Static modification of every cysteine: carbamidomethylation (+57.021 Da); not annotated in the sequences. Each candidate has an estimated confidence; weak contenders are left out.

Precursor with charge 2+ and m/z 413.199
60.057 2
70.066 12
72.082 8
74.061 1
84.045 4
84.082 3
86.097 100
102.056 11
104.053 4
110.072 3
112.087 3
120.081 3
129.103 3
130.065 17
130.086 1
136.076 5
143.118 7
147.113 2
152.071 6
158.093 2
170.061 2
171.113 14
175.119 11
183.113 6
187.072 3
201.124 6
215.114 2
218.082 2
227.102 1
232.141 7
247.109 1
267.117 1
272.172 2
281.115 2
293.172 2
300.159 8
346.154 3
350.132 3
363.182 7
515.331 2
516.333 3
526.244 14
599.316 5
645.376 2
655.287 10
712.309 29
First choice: LGEYMGR
Conf.: near certain, 99%
Modifications: none; Chemical formula: C35H56N10O11S; Calculated monoisotopic mass: 824.3851 Da; Share of listed intensity explained: 71%; Backbone bonds with an ion: 6 of 6; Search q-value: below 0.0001; Source protein: S-adenosylmethionine synthase (metK, A1B374); Position in protein: 67-73
Peak assignments:
imm. L/I 86.097
y6 712.309
y4 526.244
b2 171.113
imm. E 102.056
y1 175.119
y5 655.287
b3 300.159
y3 363.182
y2 232.141
a2 143.118
imm. Y 136.076
imm. M 104.053
imm. E-H2O 84.045
int GE 187.072
imm. R-NH3 112.087
int GEY 350.132
y3-NH3 346.154
y1-NH3 158.093
y2-NH3 215.114

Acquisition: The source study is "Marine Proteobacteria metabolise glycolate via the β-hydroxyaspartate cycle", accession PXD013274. Species: Paracoccus denitrificans PD1222. Sample conditions: strain: PD1222; material: cells; time: mid-exponential phase; extract: SDS lysate, tryptic peptides (SP3). Cleavage enzyme: trypsin. The spectra were recorded on Q Exactive.